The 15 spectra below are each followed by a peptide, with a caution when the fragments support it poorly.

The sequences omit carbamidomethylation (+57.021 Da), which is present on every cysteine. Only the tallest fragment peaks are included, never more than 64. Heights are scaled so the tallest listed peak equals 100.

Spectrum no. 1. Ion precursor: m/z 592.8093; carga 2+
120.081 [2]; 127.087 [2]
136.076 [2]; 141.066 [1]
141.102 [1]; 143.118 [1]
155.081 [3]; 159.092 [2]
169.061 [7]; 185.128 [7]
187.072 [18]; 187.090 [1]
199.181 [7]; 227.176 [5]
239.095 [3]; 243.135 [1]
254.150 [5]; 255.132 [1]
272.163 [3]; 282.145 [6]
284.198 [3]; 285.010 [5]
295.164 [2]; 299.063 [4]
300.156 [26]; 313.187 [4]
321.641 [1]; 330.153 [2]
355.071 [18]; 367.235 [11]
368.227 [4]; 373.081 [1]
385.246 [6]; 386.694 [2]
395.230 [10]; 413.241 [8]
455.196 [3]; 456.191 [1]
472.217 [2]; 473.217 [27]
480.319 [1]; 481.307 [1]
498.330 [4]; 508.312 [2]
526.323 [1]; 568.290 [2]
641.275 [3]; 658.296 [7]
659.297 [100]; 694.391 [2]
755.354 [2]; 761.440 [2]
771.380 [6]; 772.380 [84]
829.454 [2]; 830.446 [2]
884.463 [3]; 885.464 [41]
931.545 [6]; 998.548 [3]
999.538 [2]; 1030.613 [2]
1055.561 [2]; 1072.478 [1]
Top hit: EGLLLWCQR(+10.01) [99%]
Modified residues: a heavy SILAC label on R9 | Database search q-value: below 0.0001 | Residues whose order the peaks leave open: none
Fragment assignments:
| m/z | ion |
|---|---|
| 159.092 | Imm-W |
| 169.061 | b2-H2O |
| 185.128 | y1 |
| 187.072 | b2 |
| 199.181 | internal-LL-CO |
| 227.176 | internal-LL |
| 272.163 | a3 |
| 282.145 | b3-H2O |
| 284.198 | internal-GLL |
| 300.156 | b3 |
| 313.187 | y2 |
| 321.641 | y4-NH3++ |
| 330.153 | y4++ |
| 385.246 | a4 |
| 386.694 | y5++ |
| 395.230 | b4-H2O |
| 413.241 | b4 |
| 456.191 | y3-NH3 |
| 473.217 | y3 |
| 498.330 | a5 |
| 508.312 | b5-H2O |
| 526.323 | b5 |
| 659.297 | y4 |
| 694.391 | b6-H2O |
| 755.354 | y5-NH3 |
| 772.380 | y5 |
| 885.464 | y6 |
| 998.548 | y7 |
| 1055.561 | y8 |

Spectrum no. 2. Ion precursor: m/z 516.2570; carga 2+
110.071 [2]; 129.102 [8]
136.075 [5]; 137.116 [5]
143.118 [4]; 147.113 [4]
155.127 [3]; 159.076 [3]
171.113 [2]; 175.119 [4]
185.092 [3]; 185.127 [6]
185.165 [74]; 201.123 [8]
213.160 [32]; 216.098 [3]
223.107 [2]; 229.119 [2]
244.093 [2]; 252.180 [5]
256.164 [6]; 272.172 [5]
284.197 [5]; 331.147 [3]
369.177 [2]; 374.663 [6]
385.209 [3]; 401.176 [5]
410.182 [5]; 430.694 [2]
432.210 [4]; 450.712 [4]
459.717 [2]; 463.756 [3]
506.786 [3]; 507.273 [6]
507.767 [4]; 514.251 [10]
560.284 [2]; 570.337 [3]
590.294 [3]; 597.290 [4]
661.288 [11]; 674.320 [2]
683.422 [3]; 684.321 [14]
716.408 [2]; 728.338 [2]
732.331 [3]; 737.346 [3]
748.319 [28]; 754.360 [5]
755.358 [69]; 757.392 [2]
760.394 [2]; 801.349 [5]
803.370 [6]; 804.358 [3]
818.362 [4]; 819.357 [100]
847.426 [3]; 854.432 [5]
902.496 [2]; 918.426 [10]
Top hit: LVASM(+15.99)EEAR(+10.01) [99%]
Modified residues: oxidation on M5 and a heavy SILAC label on R9 | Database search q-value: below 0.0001 | Residues whose order the peaks leave open: none
Fragment assignments:
| m/z | ion |
|---|---|
| 143.118 | internal-VA-CO |
| 159.076 | internal-AS |
| 171.113 | internal-VA |
| 185.127 | y1 |
| 185.165 | a2 |
| 213.160 | b2 |
| 256.164 | y2 |
| 284.197 | b3 |
| 331.147 | y5++ |
| 374.663 | y6++ |
| 385.209 | y3 |
| 401.176 | y7-H2O++ |
| 410.182 | y7++ |
| 450.712 | y8-H2O++ |
| 459.717 | y8++ |
| 514.251 | y4 |
| 597.290 | y5-CH4SO |
| 661.288 | y5 |
| 684.321 | y6-CH4SO |
| 748.319 | y6 |
| 755.358 | y7-CH4SO |
| 801.349 | y7-H2O |
| 819.357 | y7 |
| 854.432 | y8-CH4SO |
| 918.426 | y8 |

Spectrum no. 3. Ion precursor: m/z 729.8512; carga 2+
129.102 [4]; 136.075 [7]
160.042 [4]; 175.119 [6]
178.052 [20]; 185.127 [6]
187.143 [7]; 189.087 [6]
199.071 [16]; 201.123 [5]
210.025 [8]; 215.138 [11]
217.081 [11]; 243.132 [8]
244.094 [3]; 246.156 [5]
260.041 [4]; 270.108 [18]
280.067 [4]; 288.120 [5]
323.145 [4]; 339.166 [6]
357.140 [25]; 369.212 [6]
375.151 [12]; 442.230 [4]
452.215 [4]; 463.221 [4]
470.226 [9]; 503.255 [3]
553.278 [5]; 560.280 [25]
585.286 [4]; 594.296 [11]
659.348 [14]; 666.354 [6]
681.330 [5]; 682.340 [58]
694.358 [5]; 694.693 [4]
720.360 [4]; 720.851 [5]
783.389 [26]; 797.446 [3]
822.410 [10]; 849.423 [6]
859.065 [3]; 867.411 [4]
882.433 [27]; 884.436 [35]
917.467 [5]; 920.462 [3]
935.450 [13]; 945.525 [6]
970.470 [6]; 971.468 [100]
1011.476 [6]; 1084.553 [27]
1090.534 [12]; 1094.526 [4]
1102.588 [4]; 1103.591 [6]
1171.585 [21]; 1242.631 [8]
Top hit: DTASLSTTPSESPR(+10.01) [99%]
Modified residues: a heavy SILAC label on R14 | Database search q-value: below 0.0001 | Residues whose order the peaks leave open: D1-T2, S10-E11, S12-P13
Fragment assignments:
| m/z | ion |
|---|---|
| 185.127 | y1 |
| 189.087 | a2 |
| 199.071 | b2-H2O |
| 201.123 | internal-SL |
| 217.081 | b2 |
| 270.108 | b3-H2O |
| 288.120 | b3 |
| 357.140 | b4-H2O |
| 369.212 | y3 |
| 375.151 | b4 |
| 470.226 | b5-H2O |
| 585.286 | y5 |
| 682.340 | y6 |
| 720.851 | p-H2O++ |
| 783.389 | y7 |
| 867.411 | y8-NH3 |
| 884.436 | y8 |
| 971.468 | y9 |
| 1084.553 | y10 |
| 1171.585 | y11 |
| 1242.631 | y12 |

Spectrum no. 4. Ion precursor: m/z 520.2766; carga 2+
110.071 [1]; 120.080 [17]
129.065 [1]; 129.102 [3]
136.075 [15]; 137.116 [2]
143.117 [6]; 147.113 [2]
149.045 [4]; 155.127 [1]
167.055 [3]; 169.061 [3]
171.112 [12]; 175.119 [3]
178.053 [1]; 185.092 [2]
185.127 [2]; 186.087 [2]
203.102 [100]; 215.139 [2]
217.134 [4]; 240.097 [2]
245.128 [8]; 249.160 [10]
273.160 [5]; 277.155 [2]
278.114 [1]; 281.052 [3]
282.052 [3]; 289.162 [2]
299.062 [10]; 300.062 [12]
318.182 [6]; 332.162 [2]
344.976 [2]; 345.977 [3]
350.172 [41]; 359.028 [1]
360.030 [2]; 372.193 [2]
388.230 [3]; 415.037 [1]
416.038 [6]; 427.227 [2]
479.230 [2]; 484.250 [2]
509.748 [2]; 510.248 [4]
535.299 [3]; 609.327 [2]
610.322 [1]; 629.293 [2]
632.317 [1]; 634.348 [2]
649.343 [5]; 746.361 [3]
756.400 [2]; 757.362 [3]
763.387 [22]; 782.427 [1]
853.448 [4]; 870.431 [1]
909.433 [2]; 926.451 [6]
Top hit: no reliable match

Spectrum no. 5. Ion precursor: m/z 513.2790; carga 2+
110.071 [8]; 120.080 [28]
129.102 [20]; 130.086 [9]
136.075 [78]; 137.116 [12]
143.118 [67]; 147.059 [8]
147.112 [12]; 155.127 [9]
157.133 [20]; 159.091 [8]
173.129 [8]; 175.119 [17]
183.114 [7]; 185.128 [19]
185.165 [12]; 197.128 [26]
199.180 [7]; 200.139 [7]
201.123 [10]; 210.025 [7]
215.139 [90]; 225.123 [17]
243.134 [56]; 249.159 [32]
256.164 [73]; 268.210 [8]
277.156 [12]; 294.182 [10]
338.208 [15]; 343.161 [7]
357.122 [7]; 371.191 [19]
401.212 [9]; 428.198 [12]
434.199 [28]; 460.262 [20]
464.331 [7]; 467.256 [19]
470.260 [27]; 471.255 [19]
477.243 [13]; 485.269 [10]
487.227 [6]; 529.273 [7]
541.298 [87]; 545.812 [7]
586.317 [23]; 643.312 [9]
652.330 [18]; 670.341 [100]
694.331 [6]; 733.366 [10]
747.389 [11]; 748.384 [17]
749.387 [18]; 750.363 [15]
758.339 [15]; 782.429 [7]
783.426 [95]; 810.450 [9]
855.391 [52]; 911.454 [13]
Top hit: ELLEAVDAR(+10.01) [99%]
Modified residues: a heavy SILAC label on R9 | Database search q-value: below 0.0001 | Residues whose order the peaks leave open: E1-L2
Fragment assignments:
| m/z | ion |
|---|---|
| 185.128 | y1 |
| 215.139 | a2 |
| 225.123 | b2-H2O |
| 243.134 | b2 |
| 256.164 | y2 |
| 338.208 | b3-H2O |
| 371.191 | y3 |
| 467.256 | b4-H2O |
| 470.260 | y4 |
| 541.298 | y5 |
| 652.330 | y6-H2O |
| 670.341 | y6 |
| 783.426 | y7 |

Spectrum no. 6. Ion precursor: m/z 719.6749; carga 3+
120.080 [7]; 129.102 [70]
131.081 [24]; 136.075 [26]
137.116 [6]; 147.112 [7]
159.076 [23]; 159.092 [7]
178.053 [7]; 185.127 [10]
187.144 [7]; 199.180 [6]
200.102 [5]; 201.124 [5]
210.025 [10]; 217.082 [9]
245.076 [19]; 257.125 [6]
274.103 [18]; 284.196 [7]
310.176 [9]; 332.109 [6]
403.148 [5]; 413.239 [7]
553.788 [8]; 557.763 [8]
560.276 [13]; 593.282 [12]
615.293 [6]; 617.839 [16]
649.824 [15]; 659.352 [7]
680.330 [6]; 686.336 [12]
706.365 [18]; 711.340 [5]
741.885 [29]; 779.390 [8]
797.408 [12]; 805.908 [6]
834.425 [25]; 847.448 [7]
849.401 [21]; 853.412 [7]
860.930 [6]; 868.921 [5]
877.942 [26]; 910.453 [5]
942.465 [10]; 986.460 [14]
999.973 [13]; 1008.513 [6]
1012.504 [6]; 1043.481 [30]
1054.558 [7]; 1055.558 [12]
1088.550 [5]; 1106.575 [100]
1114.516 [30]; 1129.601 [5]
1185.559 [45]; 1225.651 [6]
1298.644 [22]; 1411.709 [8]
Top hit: SADESGQALLAAGHYASDEVR(+10.01) [99%]
Modified residues: a heavy SILAC label on R21 | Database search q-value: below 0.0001 | Residues whose order the peaks leave open: S1-A2, A12-G13, S17-D18
Fragment assignments:
| m/z | ion |
|---|---|
| 131.081 | a2 |
| 136.075 | Imm-Y |
| 159.076 | b2 |
| 185.127 | y1 |
| 200.102 | internal-QA |
| 217.082 | internal-ES |
| 245.076 | internal-DE |
| 257.125 | internal-GQA |
| 274.103 | b3 |
| 284.196 | y2 |
| 332.109 | internal-DES |
| 403.148 | b4 |
| 413.239 | y3 |
| 557.763 | y10++ |
| 593.282 | y11++ |
| 615.293 | y5 |
| 649.824 | y12++ |
| 686.336 | y6 |
| 706.365 | y13++ |
| 741.885 | y14++ |
| 797.408 | y15-NH3++ |
| 805.908 | y15++ |
| 834.425 | y16++ |
| 849.401 | y7 |
| 868.921 | y17-H2O++ |
| 877.942 | y17++ |
| 942.465 | y18++ |
| 986.460 | y8 |
| 999.973 | y19++ |
| 1185.559 | y11 |
| 1298.644 | y12 |
| 1411.709 | y13 |

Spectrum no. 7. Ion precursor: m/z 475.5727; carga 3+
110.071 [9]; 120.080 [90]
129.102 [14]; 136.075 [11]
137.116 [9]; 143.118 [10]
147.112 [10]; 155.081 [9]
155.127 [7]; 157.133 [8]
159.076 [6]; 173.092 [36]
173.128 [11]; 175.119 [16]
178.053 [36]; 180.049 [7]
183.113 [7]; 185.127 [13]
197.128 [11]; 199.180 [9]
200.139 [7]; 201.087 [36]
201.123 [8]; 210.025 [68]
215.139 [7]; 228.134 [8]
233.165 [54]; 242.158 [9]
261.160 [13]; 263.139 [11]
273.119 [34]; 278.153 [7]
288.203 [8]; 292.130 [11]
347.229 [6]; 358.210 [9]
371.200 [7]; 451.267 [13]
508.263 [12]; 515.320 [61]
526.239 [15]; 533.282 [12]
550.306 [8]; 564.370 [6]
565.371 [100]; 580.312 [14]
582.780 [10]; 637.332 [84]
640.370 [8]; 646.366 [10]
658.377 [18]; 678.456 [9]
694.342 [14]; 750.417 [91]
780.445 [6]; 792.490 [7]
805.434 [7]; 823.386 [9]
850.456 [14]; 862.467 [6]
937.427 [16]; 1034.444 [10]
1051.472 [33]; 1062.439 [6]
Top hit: IFINNEWHESK(+8.01) [99%]
Modified residues: a heavy SILAC label on K11 | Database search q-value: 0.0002 | Residues whose order the peaks leave open: I1-F2
Fragment assignments:
| m/z | ion |
|---|---|
| 110.071 | Imm-H |
| 120.080 | Imm-F |
| 137.116 | y1-H2O |
| 155.127 | y1 |
| 233.165 | a2 |
| 242.158 | y2 |
| 261.160 | b2 |
| 371.200 | y3 |
| 508.263 | y4 |
| 526.239 | y8++ |
| 582.780 | y9++ |
| 694.342 | y5 |
| 823.386 | y6 |
| 937.427 | y7 |
| 1034.444 | y8-NH3 |
| 1051.472 | y8 |

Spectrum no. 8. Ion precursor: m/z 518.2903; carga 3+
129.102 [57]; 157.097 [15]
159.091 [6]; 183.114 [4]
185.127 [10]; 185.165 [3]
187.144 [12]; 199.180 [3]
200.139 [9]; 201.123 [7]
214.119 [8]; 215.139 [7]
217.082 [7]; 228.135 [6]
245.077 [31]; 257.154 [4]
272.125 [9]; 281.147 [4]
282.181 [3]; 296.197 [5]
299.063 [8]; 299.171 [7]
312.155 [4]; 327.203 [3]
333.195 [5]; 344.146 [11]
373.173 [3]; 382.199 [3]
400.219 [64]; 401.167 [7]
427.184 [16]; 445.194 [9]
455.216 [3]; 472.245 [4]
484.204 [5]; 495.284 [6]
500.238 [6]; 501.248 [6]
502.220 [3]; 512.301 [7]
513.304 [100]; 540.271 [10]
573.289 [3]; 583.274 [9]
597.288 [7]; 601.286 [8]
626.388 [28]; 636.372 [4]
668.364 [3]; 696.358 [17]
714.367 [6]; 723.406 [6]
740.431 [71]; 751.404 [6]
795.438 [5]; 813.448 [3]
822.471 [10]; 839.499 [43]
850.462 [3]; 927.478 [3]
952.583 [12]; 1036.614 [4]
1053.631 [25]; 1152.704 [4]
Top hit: GVDEVTIVNILTNR(+10.01) [99%]
Modified residues: a heavy SILAC label on R14 | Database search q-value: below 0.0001 | Residues whose order the peaks leave open: G1-V2
Fragment assignments:
| m/z | ion |
|---|---|
| 129.102 | a2 |
| 157.097 | b2 |
| 183.114 | internal-VT-H2O |
| 185.127 | y1 |
| 187.144 | internal-TI-CO |
| 200.139 | internal-NI-CO |
| 201.123 | internal-VT |
| 214.119 | internal-VN |
| 215.139 | internal-TI |
| 217.082 | internal-DE-CO |
| 228.135 | internal-NI |
| 245.077 | internal-DE |
| 257.154 | y4++ |
| 272.125 | b3 |
| 299.171 | y2 |
| 327.203 | internal-IVN |
| 344.146 | internal-VDE |
| 373.173 | a4 |
| 400.219 | y3 |
| 401.167 | b4 |
| 445.194 | internal-DEVT |
| 472.245 | a5 |
| 500.238 | b5 |
| 513.304 | y4 |
| 573.289 | a6 |
| 583.274 | b6-H2O |
| 601.286 | b6 |
| 626.388 | y5 |
| 696.358 | b7-H2O |
| 714.367 | b7 |
| 723.406 | y6-NH3 |
| 740.431 | y6 |
| 822.471 | y7-NH3 |
| 839.499 | y7 |
| 927.478 | b9 |
| 952.583 | y8 |
| 1036.614 | y9-NH3 |
| 1053.631 | y9 |
| 1152.704 | y10 |

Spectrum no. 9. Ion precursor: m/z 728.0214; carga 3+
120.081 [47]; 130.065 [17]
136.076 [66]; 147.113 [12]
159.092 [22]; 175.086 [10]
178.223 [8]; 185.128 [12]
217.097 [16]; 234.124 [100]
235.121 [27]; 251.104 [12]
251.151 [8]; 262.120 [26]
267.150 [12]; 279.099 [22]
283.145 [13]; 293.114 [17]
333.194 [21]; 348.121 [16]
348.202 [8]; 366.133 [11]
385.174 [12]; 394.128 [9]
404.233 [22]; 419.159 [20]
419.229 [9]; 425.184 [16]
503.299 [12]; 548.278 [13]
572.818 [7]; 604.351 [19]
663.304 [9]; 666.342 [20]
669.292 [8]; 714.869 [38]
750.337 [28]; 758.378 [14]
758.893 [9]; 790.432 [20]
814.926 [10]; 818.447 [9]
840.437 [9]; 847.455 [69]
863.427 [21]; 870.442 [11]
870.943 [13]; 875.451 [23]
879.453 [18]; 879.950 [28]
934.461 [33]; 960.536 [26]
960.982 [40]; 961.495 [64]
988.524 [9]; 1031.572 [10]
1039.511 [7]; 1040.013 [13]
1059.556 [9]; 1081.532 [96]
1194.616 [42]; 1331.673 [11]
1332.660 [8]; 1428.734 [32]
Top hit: NFYELSPHIFALSDEAYR(+10.01) [99%]
Modified residues: a heavy SILAC label on R18 | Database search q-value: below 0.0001 | Residues whose order the peaks leave open: N1-F2, A16-Y17
Fragment assignments:
| m/z | ion |
|---|---|
| 120.081 | Imm-F |
| 136.076 | Imm-Y |
| 185.128 | y1 |
| 234.124 | a2 |
| 235.121 | internal-PH |
| 251.151 | internal-HI |
| 262.120 | b2 |
| 293.114 | internal-YE |
| 419.229 | y3 |
| 425.184 | b3 |
| 548.278 | y4 |
| 663.304 | y5 |
| 666.342 | y11++ |
| 714.869 | y12++ |
| 750.337 | y6 |
| 758.378 | y13++ |
| 814.926 | y14++ |
| 863.427 | y7 |
| 870.442 | y15-H2O++ |
| 870.943 | y15-NH3++ |
| 879.453 | y15++ |
| 879.950 | y15++ isotope |
| 934.461 | y8 |
| 960.982 | y16++ |
| 1081.532 | y9 |
| 1194.616 | y10 |
| 1331.673 | y11 |
| 1428.734 | y12 |

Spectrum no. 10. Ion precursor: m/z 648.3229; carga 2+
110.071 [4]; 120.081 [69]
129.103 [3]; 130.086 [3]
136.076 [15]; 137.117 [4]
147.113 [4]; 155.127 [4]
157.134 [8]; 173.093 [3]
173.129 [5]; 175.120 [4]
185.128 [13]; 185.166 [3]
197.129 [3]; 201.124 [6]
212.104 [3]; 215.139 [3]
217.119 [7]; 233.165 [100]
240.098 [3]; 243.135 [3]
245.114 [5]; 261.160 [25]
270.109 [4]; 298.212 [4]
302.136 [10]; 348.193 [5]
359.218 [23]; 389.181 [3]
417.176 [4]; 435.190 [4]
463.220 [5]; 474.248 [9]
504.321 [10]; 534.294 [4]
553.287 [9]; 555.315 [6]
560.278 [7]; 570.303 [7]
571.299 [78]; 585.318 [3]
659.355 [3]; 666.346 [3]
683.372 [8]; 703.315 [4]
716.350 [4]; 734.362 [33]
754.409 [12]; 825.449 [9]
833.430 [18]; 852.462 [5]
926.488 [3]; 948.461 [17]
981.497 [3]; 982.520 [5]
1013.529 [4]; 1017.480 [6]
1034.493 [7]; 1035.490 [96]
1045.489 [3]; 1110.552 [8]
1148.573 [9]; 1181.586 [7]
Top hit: FLSDVYPDGFK(+8.01) [99%]
Modified residues: a heavy SILAC label on K11 | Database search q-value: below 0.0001 | Residues whose order the peaks leave open: G9-F10
Fragment assignments:
| m/z | ion |
|---|---|
| 120.081 | Imm-F |
| 136.076 | Imm-Y |
| 137.117 | y1-H2O |
| 155.127 | y1 |
| 173.129 | internal-LS-CO |
| 201.124 | internal-LS |
| 233.165 | a2 |
| 261.160 | b2 |
| 270.109 | internal-PDG |
| 302.136 | internal-SDV |
| 348.193 | b3 |
| 359.218 | y3 |
| 417.176 | internal-PDGF |
| 463.220 | b4 |
| 474.248 | y4 |
| 553.287 | y5-H2O |
| 571.299 | y5 |
| 716.350 | y6-H2O |
| 734.362 | y6 |
| 833.430 | y7 |
| 948.461 | y8 |
| 1017.480 | y9-H2O |
| 1035.490 | y9 |
| 1148.573 | y10 |

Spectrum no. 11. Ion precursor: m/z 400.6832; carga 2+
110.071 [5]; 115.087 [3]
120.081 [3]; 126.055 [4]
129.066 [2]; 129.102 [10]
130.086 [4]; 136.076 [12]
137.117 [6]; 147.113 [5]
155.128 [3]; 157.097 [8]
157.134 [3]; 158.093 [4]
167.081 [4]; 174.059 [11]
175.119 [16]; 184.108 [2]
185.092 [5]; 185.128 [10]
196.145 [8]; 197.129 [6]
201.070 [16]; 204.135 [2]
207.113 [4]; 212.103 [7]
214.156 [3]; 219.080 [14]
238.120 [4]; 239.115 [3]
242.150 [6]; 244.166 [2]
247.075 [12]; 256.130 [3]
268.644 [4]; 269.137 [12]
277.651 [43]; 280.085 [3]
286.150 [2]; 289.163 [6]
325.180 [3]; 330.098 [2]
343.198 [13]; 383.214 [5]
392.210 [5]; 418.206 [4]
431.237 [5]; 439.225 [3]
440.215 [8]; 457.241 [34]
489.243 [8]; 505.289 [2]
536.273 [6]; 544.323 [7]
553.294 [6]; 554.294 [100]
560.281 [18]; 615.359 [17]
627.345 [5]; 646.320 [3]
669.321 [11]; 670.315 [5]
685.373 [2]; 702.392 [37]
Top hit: MDPNTGR(+10.01) [99%]
Modified residues: a heavy SILAC label on R7 | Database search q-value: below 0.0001 | Residues whose order the peaks leave open: none
Fragment assignments:
| m/z | ion |
|---|---|
| 184.108 | internal-PN-CO |
| 185.128 | y1 |
| 212.103 | internal-PN |
| 219.080 | a2 |
| 242.150 | y2 |
| 247.075 | b2 |
| 268.644 | y5-H2O++ |
| 269.137 | y5-NH3++ |
| 277.651 | y5++ |
| 343.198 | y3 |
| 440.215 | y4-NH3 |
| 457.241 | y4 |
| 554.294 | y5 |
| 669.321 | y6 |

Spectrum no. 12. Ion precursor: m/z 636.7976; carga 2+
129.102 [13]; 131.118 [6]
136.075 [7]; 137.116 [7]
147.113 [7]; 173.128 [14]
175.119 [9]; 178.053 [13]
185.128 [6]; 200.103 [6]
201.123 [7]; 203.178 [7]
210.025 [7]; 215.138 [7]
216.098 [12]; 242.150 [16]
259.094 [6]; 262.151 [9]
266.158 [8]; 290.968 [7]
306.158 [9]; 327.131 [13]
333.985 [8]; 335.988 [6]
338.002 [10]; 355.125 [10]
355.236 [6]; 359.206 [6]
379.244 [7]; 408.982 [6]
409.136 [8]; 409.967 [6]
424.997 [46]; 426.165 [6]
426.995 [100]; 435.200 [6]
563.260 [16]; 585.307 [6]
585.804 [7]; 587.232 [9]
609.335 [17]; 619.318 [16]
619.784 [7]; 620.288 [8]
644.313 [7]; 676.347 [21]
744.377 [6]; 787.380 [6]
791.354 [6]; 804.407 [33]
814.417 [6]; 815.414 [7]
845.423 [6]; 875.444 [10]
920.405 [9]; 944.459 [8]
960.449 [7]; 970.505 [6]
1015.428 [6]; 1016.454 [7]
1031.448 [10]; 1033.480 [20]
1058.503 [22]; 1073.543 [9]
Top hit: SQNEAVCEGLR(+10.01) [60%]
Fragment assignments:
| m/z | ion |
|---|---|
| 185.128 | y1 |
| 216.098 | b2 |
| 355.236 | y3 |
| 644.313 | y5 |
| 814.417 | y7 |

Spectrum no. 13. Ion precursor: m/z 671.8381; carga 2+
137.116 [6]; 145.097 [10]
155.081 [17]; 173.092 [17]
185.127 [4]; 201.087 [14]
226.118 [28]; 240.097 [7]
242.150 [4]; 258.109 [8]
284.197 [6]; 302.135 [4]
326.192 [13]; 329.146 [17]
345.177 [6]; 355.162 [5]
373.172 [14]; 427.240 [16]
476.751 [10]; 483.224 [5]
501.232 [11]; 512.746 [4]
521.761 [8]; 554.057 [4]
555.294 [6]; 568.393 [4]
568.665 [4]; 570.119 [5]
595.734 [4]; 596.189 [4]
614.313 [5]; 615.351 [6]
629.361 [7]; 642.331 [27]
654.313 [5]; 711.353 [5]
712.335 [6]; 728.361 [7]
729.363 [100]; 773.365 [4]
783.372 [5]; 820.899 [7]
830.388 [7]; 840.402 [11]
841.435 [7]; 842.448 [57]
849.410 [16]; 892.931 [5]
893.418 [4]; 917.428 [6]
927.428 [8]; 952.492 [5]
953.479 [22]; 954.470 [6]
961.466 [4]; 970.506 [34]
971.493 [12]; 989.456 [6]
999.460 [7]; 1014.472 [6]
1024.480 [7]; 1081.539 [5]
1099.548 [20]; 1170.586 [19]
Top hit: ATAEQISSQTGNK(+8.01) [99%]
Modified residues: a heavy SILAC label on K13 | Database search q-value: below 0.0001 | Residues whose order the peaks leave open: A1-T2, G11-K13
Fragment assignments:
| m/z | ion |
|---|---|
| 137.116 | y1-H2O |
| 145.097 | a2 |
| 155.081 | b2-H2O |
| 173.092 | b2 |
| 201.087 | internal-AE |
| 226.118 | b3-H2O |
| 240.097 | internal-EQ-H2O |
| 242.150 | internal-QI |
| 258.109 | internal-EQ |
| 302.135 | internal-TAE |
| 326.192 | y3 |
| 329.146 | internal-AEQ |
| 345.177 | a4 |
| 355.162 | b4-H2O |
| 373.172 | b4 |
| 427.240 | y4 |
| 476.751 | y9-H2O++ |
| 483.224 | b5-H2O |
| 501.232 | b5 |
| 555.294 | y5 |
| 614.313 | b6 |
| 642.331 | y6 |
| 711.353 | y7-H2O |
| 712.335 | y7-NH3 |
| 729.363 | y7 |
| 842.448 | y8 |
| 952.492 | y9-H2O |
| 953.479 | y9-NH3 |
| 970.506 | y9 |
| 1081.539 | y10-H2O |
| 1099.548 | y10 |
| 1170.586 | y11 |

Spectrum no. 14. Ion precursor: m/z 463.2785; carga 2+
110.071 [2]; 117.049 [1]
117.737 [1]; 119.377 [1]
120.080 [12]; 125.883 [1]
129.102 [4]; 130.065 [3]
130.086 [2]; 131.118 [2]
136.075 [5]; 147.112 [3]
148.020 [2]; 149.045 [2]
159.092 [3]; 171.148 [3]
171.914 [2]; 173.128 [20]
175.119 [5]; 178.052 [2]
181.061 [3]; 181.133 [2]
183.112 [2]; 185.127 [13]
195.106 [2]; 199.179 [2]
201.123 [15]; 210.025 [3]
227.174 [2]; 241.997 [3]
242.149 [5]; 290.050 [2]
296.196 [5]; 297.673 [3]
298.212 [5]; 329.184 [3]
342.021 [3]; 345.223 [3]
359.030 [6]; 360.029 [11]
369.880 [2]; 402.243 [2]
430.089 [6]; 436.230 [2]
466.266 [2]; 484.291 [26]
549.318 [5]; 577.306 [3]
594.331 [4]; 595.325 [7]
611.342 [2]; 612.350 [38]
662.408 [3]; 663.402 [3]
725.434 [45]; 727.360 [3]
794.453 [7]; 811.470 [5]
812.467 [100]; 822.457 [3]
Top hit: ISLQWLR(+10.01) [99%]
Modified residues: a heavy SILAC label on R7 | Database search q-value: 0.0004 | Residues whose order the peaks leave open: none
Fragment assignments:
| m/z | ion |
|---|---|
| 159.092 | Imm-W |
| 173.128 | a2 |
| 183.112 | b2-H2O |
| 185.127 | y1 |
| 201.123 | b2 |
| 242.149 | internal-LQ |
| 296.196 | b3-H2O |
| 298.212 | y2 |
| 329.184 | internal-SLQ |
| 484.291 | y3 |
| 595.325 | y4-NH3 |
| 612.350 | y4 |
| 725.434 | y5 |
| 794.453 | y6-H2O |
| 812.467 | y6 |

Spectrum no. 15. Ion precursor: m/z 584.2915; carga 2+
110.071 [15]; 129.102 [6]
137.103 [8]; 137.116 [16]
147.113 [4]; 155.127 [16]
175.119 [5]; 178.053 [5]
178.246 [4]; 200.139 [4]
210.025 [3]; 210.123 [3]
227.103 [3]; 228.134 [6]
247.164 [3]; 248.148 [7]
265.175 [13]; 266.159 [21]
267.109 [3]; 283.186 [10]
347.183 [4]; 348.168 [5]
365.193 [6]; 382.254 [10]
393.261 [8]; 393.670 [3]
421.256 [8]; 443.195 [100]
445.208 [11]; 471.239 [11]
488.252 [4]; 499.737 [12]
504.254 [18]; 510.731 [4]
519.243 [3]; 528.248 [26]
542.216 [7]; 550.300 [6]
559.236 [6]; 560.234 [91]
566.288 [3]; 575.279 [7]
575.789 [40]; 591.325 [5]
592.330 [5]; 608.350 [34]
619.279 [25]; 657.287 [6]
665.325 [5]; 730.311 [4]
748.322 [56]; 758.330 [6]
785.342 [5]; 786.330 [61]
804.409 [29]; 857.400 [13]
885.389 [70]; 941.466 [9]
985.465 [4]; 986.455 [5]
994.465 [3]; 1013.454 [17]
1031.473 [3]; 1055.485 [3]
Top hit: R(+10.01)YDDPEVQK(+8.01) [99%]
Modified residues: a heavy SILAC label on R1 and a heavy SILAC label on K9 | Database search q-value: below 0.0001 | Residues whose order the peaks leave open: R1-D3
Fragment assignments:
| m/z | ion |
|---|---|
| 137.116 | y1-H2O |
| 155.127 | y1 |
| 200.139 | internal-VQ-CO |
| 227.103 | internal-PE |
| 228.134 | internal-VQ |
| 265.175 | y2-H2O |
| 266.159 | y2-NH3 |
| 283.186 | y2 |
| 382.254 | y3 |
| 393.670 | b6++ |
| 445.208 | b3 |
| 560.234 | b4 |
| 591.325 | y5-NH3 |
| 608.350 | y5 |
| 657.287 | b5 |
| 758.330 | a6 |
| 786.330 | b6 |
| 985.465 | a8 |
| 1013.454 | b8 |

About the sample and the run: Material from Homo sapiens was analysed. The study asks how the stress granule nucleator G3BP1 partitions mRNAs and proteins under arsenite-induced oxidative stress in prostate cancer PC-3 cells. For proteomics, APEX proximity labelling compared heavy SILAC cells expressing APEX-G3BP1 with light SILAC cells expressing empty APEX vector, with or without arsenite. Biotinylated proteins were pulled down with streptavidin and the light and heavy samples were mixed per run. SILAC (13C6-Arg, D4-Lys); APEX-G3BP1 or empty-vector APEX biotin-tyramide/H2O2 proximity labelling; streptavidin bead pull-down; light and heavy pull-downs mixed; Orbitrap Fusion Lumos LC-MS/MS. The sample: strain: PC-3; material: cells; extract: streptavidin pull-down of APEX-biotinylated proteins; silac mix: light empty-vector APEX control and heavy APEX-G3BP1. The protease used was trypsin. The instrument was Orbitrap Fusion Lumos, and the fragmentation method was HCD.